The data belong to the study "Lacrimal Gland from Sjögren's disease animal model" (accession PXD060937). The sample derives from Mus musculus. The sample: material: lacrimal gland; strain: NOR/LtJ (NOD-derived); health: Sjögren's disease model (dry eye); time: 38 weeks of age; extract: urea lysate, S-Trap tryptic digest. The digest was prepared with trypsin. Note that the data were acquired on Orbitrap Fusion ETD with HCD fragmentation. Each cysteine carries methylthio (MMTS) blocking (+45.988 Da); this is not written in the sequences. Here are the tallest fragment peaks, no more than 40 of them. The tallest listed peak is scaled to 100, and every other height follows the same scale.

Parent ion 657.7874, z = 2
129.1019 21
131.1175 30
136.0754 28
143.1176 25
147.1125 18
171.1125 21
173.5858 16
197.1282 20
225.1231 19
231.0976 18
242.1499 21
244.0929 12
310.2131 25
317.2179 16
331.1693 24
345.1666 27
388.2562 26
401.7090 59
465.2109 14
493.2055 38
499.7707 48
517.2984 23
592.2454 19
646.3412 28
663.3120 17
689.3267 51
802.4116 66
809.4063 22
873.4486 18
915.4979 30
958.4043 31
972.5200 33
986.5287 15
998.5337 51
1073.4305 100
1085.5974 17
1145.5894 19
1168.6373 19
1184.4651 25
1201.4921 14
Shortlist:
1) IQDCYEEAGLK (0.99)
Mods: only the fixed ones | Calculated mass: 1313.5632 Da | Explained intensity: 36% | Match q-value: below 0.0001 | Neutral mass: 1313.560 Da
Matched peaks: 147.1125 y(1); 317.2179 y(3); 388.2562 y(4); 517.2984 y(5); 646.3412 y(6); 809.4063 y(7); 958.4043 y(8); 1073.4305 y(9); 1201.4921 y(10); 242.1499 b(2); 129.1019 y(1)-H2O; 1184.4651 y(10)-NH3; 592.2454 y(10)-H2O++; 225.1231 b(2)-NH3; 136.0754 Y immonium